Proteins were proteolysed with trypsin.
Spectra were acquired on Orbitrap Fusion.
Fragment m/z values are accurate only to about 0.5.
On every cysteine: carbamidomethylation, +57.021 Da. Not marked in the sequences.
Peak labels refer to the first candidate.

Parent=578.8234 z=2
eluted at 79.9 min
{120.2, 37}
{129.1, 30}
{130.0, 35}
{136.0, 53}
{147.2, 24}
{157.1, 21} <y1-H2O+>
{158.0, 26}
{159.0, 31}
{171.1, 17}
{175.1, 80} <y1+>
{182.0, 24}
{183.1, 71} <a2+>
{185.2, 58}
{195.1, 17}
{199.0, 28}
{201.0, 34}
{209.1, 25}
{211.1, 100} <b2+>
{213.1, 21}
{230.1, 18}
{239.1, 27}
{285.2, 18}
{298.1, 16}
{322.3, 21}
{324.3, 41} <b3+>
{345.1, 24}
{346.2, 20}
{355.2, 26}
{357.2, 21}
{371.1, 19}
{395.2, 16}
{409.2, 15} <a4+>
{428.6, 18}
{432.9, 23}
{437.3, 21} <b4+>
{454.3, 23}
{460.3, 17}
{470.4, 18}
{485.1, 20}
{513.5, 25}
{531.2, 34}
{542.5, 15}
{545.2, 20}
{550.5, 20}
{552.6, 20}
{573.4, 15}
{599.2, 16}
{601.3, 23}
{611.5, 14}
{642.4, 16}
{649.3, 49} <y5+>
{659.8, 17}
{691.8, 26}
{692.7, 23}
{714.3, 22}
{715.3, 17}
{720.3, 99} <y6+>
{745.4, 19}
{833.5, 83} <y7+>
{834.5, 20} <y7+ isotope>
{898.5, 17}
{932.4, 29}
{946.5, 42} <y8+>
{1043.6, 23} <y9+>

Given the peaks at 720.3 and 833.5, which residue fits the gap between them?
Gap: 113.2 | Match: leucine or isoleucine (L/I) | Residue mass: 113.1

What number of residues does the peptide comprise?
Its length is 10 residues.

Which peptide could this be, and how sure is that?
IPLIAMVEDR
P(correct): 0.99

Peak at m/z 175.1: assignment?
You are looking at y1+ at m/z 175.1, which corresponds to the last residue (R), charge 1+.